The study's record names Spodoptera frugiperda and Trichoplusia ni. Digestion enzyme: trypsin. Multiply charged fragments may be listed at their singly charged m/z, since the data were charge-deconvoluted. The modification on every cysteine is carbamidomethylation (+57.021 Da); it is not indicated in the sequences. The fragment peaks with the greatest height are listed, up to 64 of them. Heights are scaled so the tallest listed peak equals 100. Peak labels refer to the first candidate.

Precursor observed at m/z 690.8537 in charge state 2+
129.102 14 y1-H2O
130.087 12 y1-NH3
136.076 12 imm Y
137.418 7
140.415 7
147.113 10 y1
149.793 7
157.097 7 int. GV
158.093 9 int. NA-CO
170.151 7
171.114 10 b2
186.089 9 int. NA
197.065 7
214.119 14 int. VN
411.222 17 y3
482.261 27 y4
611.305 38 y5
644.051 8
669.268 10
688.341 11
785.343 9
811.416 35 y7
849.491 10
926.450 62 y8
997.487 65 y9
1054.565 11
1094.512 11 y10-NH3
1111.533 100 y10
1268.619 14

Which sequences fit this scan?
  LGVNADSIEATYK: firm

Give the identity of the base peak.
The peak at m/z 1111.533 is assigned to y10, which represents the last 10 residues (NADSIEATYK), charge 1+.

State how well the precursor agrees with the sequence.
Theoretical m/z = 690.8539, thus error = -0.3 ppm.

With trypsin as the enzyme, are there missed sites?
None present.

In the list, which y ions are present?
y1, y3, y4, y5, y7, y8, y9 and y10.